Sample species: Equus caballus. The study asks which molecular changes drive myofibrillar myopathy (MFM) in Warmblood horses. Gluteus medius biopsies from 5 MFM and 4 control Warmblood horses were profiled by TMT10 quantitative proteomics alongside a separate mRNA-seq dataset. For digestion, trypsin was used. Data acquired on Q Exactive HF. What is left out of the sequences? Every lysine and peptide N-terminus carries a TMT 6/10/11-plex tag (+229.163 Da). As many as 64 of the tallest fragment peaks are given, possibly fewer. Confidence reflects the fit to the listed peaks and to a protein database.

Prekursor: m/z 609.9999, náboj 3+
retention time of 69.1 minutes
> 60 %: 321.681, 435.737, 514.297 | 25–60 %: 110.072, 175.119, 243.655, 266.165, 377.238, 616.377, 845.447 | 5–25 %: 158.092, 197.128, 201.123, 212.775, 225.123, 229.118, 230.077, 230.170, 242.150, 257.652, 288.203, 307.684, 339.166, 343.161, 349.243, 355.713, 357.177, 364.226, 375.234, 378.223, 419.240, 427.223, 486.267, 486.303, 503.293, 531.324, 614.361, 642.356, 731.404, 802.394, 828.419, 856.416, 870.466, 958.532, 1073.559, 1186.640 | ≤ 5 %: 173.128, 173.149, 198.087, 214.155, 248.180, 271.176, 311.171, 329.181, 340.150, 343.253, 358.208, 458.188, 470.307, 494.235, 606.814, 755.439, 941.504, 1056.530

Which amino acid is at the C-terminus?
Arginine [R].

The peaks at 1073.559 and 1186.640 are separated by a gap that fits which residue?
The peaks are 113.081 apart, matching leucine or isoleucine (L/I) with residue mass 113.084.

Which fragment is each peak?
{"y1 +R": 175.119, "y2 +I": 288.203, "y3 +S": 375.234, "y4 +Q": 503.293, "y5 +L": 616.377, "y6 +D": 731.404, "y7 +N": 845.447, "y8 +I": 958.532, "y9 +D": 1073.559, "y10 +L": 1186.640, "b1 +F": 377.238, "b2 +H": 514.297, "b2++": 257.652, "b3 +Q": 642.356, "b3++": 321.681, "b4 +L": 755.439, "b4++": 378.223, "b5 +D": 870.466, "b5++": 435.737, "b8++ +IND": 606.814, "y1-NH3": 158.092, "y2-NH3": 271.176, "y3-NH3": 358.208, "y4-NH3": 486.267, "y7-NH3": 828.419, "y8-NH3": 941.504, "y9-NH3": 1056.530, "b5-NH3++": 427.223, "a1": 349.243, "a2": 486.303, "a3": 614.361, "internal SI-CO": 173.128, "internal SI": 201.123, "internal QL-CO": 214.155, "internal LD": 229.118, "internal ND": 230.077, "internal QL": 242.150, "internal LQS-H2O": 311.171, "internal LQS": 329.181, "internal DIN": 343.161, "internal QLD": 357.177, "internal DIND": 458.188, "internal HQLD": 494.235, "H immonium": 110.072, "whole tag": 230.170}

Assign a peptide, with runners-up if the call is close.
FHQLDINDLQSIR
Chance of being right: 99%

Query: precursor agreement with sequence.
The error is -3.5 ppm, given a calculated m/z of 610.0020.

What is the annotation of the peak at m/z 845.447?
m/z: 845.447 | Ion: y7 | Description: the last 7 residues (NDLQSIR), charge 1+